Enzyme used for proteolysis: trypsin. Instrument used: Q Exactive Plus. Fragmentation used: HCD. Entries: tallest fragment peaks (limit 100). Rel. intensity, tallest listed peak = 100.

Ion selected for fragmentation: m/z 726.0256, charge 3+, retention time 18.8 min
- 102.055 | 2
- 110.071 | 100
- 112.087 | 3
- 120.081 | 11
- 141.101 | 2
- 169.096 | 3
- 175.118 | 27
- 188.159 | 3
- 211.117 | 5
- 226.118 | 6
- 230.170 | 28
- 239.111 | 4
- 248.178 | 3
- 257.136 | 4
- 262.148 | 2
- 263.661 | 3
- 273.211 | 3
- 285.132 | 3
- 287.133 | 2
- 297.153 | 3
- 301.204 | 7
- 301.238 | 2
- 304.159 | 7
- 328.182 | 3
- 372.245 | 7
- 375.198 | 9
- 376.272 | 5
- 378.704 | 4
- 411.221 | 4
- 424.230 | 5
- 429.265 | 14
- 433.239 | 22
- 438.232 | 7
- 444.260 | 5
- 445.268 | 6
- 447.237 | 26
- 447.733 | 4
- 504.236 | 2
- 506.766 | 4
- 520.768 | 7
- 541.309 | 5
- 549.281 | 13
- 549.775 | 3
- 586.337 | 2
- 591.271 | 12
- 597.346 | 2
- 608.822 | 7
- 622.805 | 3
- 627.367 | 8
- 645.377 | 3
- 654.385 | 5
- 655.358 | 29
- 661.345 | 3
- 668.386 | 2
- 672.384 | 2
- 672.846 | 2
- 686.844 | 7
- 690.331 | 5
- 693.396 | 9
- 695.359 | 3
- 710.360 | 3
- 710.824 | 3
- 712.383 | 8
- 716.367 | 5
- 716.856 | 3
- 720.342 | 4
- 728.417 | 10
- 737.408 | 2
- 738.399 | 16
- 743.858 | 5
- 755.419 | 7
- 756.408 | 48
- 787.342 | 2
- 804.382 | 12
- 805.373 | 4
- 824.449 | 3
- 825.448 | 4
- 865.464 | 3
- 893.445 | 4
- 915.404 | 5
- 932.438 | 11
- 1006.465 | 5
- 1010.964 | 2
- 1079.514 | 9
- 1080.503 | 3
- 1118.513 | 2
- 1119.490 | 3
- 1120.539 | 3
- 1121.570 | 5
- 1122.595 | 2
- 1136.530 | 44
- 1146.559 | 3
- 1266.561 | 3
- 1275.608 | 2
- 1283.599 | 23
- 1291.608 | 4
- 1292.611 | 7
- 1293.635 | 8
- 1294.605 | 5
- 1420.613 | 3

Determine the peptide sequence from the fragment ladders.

Precursor (3+) at m/z 726.0256: neutral mass 2175.055 Da.

Reading the y ions from the C-terminus, with water plus a proton (19.018) as the start:
y1 175.118: +156.100 = R
y2 304.159: +129.041 = E
y3 375.198: +71.039 = A
y4 504.236: +129.038 = E
y5 591.271: +87.035 = S
y6 690.331: +99.060 = V
y7 804.382: +114.051 = N
y8 932.438: +128.056 = Q
y9 1079.514: +147.076 = F
y10 1136.530: +57.016 = G
y11 1283.599: +147.069 = F
Between the last y ion and the whole peptide (MH+): 892.46 = residues not identified by this step

b ladder, read from the N-terminal end, beginning with a proton (1.007):
b1 301.204: +300.197 = A with the terminal +229.16
b2 372.245: +71.041 = A
b3 429.265: +57.020 = G
b5 655.358: +226.093 = a gap, perhaps E + P
b6 756.408: +101.050 = T

The complement of y 1283.599 lies 137.06 from b 756.408: H

From these steps alone: (tmt)-AAG[226.093]THFGFQNVSEAER.

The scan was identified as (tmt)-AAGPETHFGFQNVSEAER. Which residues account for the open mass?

PE accounts for the 226.093 gap (calc. 226.095).
Its calculated mass is 2175.055 Da, and the precursor gives 2175.055.

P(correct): 0.99
Fragment annotation: 175.118 [y1] | 304.159 [y2] | 375.198 [y3] | 504.236 [y4] | 591.271 [y5] | 690.331 [y6] | 804.382 [y7] | 932.438 [y8] | 1079.514 [y9] | 1136.530 [y10] | 1283.599 [y11] | 710.824 [y12 2+] | 301.204 [b1] | 372.245 [b2] | 429.265 [b3] | 655.358 [b5] | 756.408 [b6] | 447.237 [b7 2+] | 520.768 [b8 2+] | 549.281 [b9 2+] | 622.805 [b10 2+] | 686.844 [b11 2+] | 743.858 [b12 2+] | 287.133 [y2-NH3] | 915.404 [y8-NH3] | 1118.513 [y10-H2O] | 1119.490 [y10-NH3] | 1266.561 [y11-NH3] | 738.399 [b6-H2O] | 438.232 [b7-H2O 2+] | 273.211 [a1] | 627.367 [a5] | 728.417 [a6] | 720.342 [prec-NH3 3+] | 211.117 [internal TH-CO] | 226.118 [internal AGP] | 239.111 [internal TH] | 257.136 [internal HF-CO] | 285.132 [internal HF] | 102.055 [imm E] | 110.071 [imm H] | 112.087 [imm R-NH3] | 120.081 [imm F] | 230.170 [whole tag]